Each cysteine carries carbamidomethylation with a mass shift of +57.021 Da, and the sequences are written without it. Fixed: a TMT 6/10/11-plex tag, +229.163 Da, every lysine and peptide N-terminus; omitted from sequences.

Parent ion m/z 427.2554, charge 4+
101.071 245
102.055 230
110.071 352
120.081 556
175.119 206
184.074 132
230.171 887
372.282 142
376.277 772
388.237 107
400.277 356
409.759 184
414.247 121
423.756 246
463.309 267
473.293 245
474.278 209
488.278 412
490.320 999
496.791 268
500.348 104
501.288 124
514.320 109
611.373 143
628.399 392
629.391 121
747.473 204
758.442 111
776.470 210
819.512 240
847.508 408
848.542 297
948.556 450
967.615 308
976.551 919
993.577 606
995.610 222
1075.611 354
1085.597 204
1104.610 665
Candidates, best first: {"RIEFAEQINK": "99%"}
Chemical formula: C71[13C]8H130N18[15N]2O21
Monoisotopic mass: 1704.9928 Da
Precursor error: -0.2 ppm
Intensity explained: 42%
Bond coverage: 6 of 9
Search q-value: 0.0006
From protein: Pinin (PNN, Q9H307)
Protein positions: 271-280
Measured neutral mass: 1704.992 Da
Peak identities: 376.277 = y1; 490.320 = y2; 628.399 = b3; 388.237 = b4++; 423.756 = b5++; 488.278 = b6++; 473.293 = y2-NH3; 611.373 = b3-NH3; 758.442 = b4-NH3; 1085.597 = b7-H2O; 101.071 = imm(Q); 102.055 = imm(E); 120.081 = imm(F); 230.171 = cleaved tag

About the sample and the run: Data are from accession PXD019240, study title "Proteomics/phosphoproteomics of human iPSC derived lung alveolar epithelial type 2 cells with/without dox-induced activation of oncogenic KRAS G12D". Organism(s): Homo sapiens. Proteolysis: trypsin. MS used: Q Exactive HF-X. Multiply charged fragments may be listed at their singly charged m/z, since the data were charge-deconvoluted.